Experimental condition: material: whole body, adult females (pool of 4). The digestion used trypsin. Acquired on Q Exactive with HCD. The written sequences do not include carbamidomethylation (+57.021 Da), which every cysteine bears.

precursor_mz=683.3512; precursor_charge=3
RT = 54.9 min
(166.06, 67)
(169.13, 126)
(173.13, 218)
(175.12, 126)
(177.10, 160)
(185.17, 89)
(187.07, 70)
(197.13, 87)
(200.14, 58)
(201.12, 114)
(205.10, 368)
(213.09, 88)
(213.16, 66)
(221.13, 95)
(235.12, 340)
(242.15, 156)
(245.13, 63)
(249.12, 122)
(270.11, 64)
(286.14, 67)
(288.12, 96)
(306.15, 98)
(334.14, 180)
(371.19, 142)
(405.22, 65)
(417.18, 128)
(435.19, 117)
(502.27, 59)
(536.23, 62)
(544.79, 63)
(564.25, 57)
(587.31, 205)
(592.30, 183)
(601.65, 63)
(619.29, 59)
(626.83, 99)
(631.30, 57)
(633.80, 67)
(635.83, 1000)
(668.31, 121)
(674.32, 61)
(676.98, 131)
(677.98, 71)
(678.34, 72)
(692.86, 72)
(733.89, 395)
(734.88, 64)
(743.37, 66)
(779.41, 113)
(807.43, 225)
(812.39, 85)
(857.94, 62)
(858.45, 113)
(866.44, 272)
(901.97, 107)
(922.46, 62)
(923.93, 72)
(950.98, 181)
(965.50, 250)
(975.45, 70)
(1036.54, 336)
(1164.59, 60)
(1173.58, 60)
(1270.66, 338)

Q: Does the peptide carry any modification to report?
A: No, there is none to report.

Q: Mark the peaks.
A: {"175.12": "y1", "779.41": "y7", "866.44": "y8", "965.50": "y9", "1036.54": "y10", "587.31": "y11²⁺", "1270.66": "y12", "635.83": "y12²⁺", "733.89": "y14²⁺", "807.43": "y15²⁺", "857.94": "y16²⁺", "950.98": "y18²⁺", "205.10": "b2", "334.14": "b3", "435.19": "b4", "626.83": "y12-H2O²⁺", "417.18": "b4-H2O", "564.25": "b5-H2O", "1164.59": "b11-H2O", "177.10": "a2", "169.13": "int PV-CO", "187.07": "int GE", "197.13": "int PV", "221.13": "int TF-CO", "235.12": "int PH", "245.13": "int FP", "249.12": "int TF", "270.11": "int GET-H2O", "286.14": "int GVE", "288.12": "int GET", "306.15": "int PHA", "405.22": "int VPHA", "858.45": "y16²⁺ iso1"}

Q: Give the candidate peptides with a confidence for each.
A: FGETFPVPHAVSTGVEFAR
Confidence: good, 90%